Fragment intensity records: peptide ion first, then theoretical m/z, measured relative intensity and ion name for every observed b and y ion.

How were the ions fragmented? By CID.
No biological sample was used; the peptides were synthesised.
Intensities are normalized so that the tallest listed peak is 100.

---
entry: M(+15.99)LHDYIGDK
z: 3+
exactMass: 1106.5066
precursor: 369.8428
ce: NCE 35
mz_array: [147.1128, 160.0842, 199.5965, 216.6263, 257.1099, 261.1267, 262.1397, 298.1579, 319.1612, 338.6416, 395.1836, 398.1856, 424.2009, 432.2453, 480.7429, 481.2078, 513.2126, 595.3086, 676.2759, 710.3356, 789.3600, 846.3815, 847.3945]
intensity_array: [9, 1, 1, 7, 7, 1, 4, 5, 100, 13, 7, 3, 16, 29, 9, 13, 7, 6, 16, 1, 1, 1, 1]
ann: ["y1", "y3 2+", "b3 2+", "y4 2+", "b4 2+", "b2", "y2", "y5 2+", "y3", "b5 2+", "b6 2+", "b3", "y7 2+", "y4", "y8 2+", "b8 2+", "b4", "y5", "b5", "y6", "b6", "b7", "y7"]

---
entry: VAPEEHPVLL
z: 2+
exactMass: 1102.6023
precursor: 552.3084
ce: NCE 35
mz_array: [171.1128, 245.1860, 268.1656, 332.1585, 344.2544, 354.2080, 397.2082, 430.2191, 441.3072, 467.2556, 486.7611, 502.7742, 526.2507, 578.3661, 663.3097, 707.4086, 760.3624, 836.4512, 859.4308, 933.5040, 972.5149, 1004.5411]
intensity_array: [1, 2, 1, 1, 1, 1, 1, 1, 2, 100, 11, 1, 1, 1, 1, 1, 1, 1, 2, 8, 2, 1]
ann: ["b2", "y2", "b3", "b6 2+", "y3", "y6 2+", "b4", "b8 2+", "y4", "y8 2+", "b9 2+", "y9 2+", "b5", "y5", "b6", "y6", "b7", "y7", "b8", "y8", "b9", "y9"]

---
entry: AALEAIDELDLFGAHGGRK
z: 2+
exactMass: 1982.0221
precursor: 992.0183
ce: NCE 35
mz_array: [303.2139, 360.2354, 385.2082, 417.2568, 456.2453, 529.2805, 554.3157, 569.3293, 625.3528, 650.3439, 682.3743, 684.3563, 707.8573, 764.3994, 799.9179, 812.4043, 813.3989, 829.4427, 840.9150, 864.4392, 918.9656, 920.9813, 926.4829, 942.5268, 956.4998, 1041.5099, 1057.5537, 1154.5940, 1170.6378, 1299.6804, 1301.6624, 1358.6838, 1414.7074, 1429.7209, 1527.7914, 1566.7799, 1598.8285, 1623.8013, 1680.8228, 1727.8711, 1836.9238, 1840.9552]
intensity_array: [1, 2, 6, 10, 14, 1, 30, 12, 7, 5, 39, 15, 4, 8, 32, 4, 21, 32, 2, 14, 31, 16, 16, 100, 9, 25, 44, 9, 26, 48, 12, 2, 35, 3, 12, 13, 7, 3, 1, 2, 1, 1]
ann: ["y2", "y3", "b4", "y4", "b5", "y10 2+", "y5", "b6", "y6", "y12 2+", "y7", "b7", "y13 2+", "y14 2+", "y15 2+", "b16 2+", "b8", "y8", "b17 2+", "y16 2+", "b18 2+", "y17 2+", "b9", "y9", "y18 2+", "b10", "y10", "b11", "y11", "y12", "b12", "b13", "y13", "b14", "y14", "b15", "y15", "b16", "b17", "y16", "b18", "y17"]

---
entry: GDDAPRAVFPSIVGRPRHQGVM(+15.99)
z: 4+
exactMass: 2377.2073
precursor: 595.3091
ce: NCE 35
mz_array: [173.0557, 265.1216, 288.0826, 294.1339, 322.1431, 342.1590, 359.1198, 372.1845, 384.8734, 391.6932, 420.7109, 422.5680, 450.2017, 451.5787, 456.1725, 465.2274, 483.9296, 513.6073, 513.7538, 527.2722, 532.9525, 545.9583, 557.2698, 576.8064, 587.2606, 612.2736, 613.8118, 633.3484, 641.6880, 643.6782, 663.3461, 674.0389, 676.8644, 683.3107, 686.3644, 691.8568, 697.7180, 705.3716, 725.3908, 736.0602, 738.3944, 743.3617, 769.9073, 774.4026, 782.3792, 798.9250, 818.4337, 840.4145, 848.4592, 896.4843, 929.4476, 996.5156, 1026.5004, 1053.5371, 1057.5537, 1113.5323, 1226.6165]
intensity_array: [1, 1, 2, 1, 1, 1, 3, 1, 1, 7, 1, 1, 1, 12, 3, 13, 100, 4, 4, 13, 26, 4, 9, 26, 3, 2, 1, 11, 1, 3, 2, 39, 22, 4, 3, 6, 10, 4, 83, 39, 25, 2, 4, 1, 16, 7, 7, 1, 1, 1, 27, 1, 1, 1, 1, 1, 1]
ann: ["b2", "y2", "b3", "y5 2+", "y3", "b7 2+", "b4", "y6 2+", "y10 3+", "b8 2+", "y7 2+", "y11 3+", "y4", "y12 3+", "b5", "b9 2+", "y13 3+", "b15 3+", "b10 2+", "y9 2+", "y14 3+", "b16 3+", "b11 2+", "y10 2+", "y5", "b6", "b12 2+", "y11 2+", "y17 3+", "b18 3+", "b13 2+", "y18 3+", "y12 2+", "b7", "b19 3+", "b14 2+", "y19 3+", "b20 3+", "y13 2+", "y20 3+", "b21 3+", "y6", "b15 2+", "y21 3+", "b8", "y14 2+", "b16 2+", "y7", "y15 2+", "b17 2+", "b9", "y8", "b10", "y9", "b20 2+", "b11", "b12"]

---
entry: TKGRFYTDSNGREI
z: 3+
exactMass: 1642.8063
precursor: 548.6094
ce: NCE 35
mz_array: [209.1264, 230.1499, 261.1445, 294.6586, 295.6741, 338.1747, 377.2057, 417.2456, 427.7296, 443.2725, 446.2120, 474.2671, 485.2431, 528.7591, 585.7805, 588.3100, 590.3409, 601.2778, 614.2913, 675.3420, 679.3284, 692.3419, 707.8391, 753.4042, 756.8631, 771.8866, 790.3690, 854.4519, 891.4166, 969.4789, 1056.5109]
intensity_array: [1, 2, 1, 1, 1, 1, 4, 1, 5, 1, 1, 11, 21, 9, 3, 10, 1, 1, 1, 18, 1, 2, 100, 2, 5, 4, 7, 1, 3, 1, 1]
ann: ["y3 2+", "b2", "y2", "y5 2+", "b5 2+", "y6 2+", "b6 2+", "y3", "b7 2+", "b4", "y8 2+", "y4", "b8 2+", "b9 2+", "b10 2+", "y5", "b5", "y10 2+", "b11 2+", "y6", "y11 2+", "b12 2+", "y12 2+", "b6", "b13 2+", "y13 2+", "y7", "b7", "y8", "b8", "b9"]

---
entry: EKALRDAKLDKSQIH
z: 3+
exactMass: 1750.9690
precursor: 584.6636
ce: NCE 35
mz_array: [199.1133, 258.1448, 269.1608, 299.6872, 306.6768, 329.1819, 357.2007, 364.1903, 392.7192, 397.2194, 420.7323, 442.2660, 456.7667, 484.2514, 513.3087, 520.2984, 570.8222, 577.8118, 598.3671, 612.3464, 634.8697, 678.3857, 712.4044, 713.3940, 727.3734, 742.4150, 747.9230, 784.4312, 798.9570, 811.9705, 840.4574, 912.5261, 968.5524, 1025.6102, 1039.5895, 1140.6372, 1154.6165, 1268.7321]
intensity_array: [1, 1, 3, 1, 3, 1, 1, 2, 1, 1, 13, 1, 6, 12, 11, 100, 15, 1, 2, 15, 10, 2, 4, 44, 17, 7, 30, 6, 100, 1, 15, 6, 1, 1, 1, 2, 1, 1]
ann: ["y3 2+", "b2", "y2", "b5 2+", "y5 2+", "b3", "b6 2+", "y6 2+", "b7 2+", "y3", "y7 2+", "b4", "b8 2+", "y4", "b9 2+", "y9 2+", "b10 2+", "y10 2+", "b5", "y5", "b11 2+", "b12 2+", "y12 2+", "b6", "y6", "b13 2+", "y13 2+", "b7", "b14 2+", "y14 2+", "y7", "b8", "y8", "b9", "y9", "b10", "y10", "b11"]

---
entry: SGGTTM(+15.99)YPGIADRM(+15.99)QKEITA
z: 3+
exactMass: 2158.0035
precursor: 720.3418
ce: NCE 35
mz_array: [281.1658, 303.1299, 304.1867, 345.1951, 404.1776, 433.2293, 496.7633, 551.2130, 554.2768, 561.3243, 589.7953, 646.3373, 662.3035, 674.8481, 689.3828, 714.2763, 799.8505, 804.9061, 836.4182, 863.8980, 868.3505, 878.4238, 928.9477, 979.4715, 981.4346, 984.9613, 992.5193, 1007.9822, 1035.4851, 1036.4930, 1052.4717, 1107.5463, 1167.4987, 1178.5834]
intensity_array: [1, 5, 1, 1, 3, 1, 7, 3, 8, 3, 19, 6, 5, 8, 6, 4, 3, 97, 3, 1, 2, 93, 100, 9, 6, 19, 2, 8, 3, 4, 1, 1, 1, 1]
ann: ["y5 2+", "b4", "y3", "y6 2+", "b5", "y4", "y8 2+", "b6", "y9 2+", "y5", "y10 2+", "y11 2+", "b13 2+", "y12 2+", "y6", "b7", "b15 2+", "y14 2+", "y7", "b16 2+", "b9", "y15 2+", "y16 2+", "y17 2+", "b10", "b18 2+", "y8", "y18 2+", "b19 2+", "y19 2+", "b11", "y9", "b12", "y10"]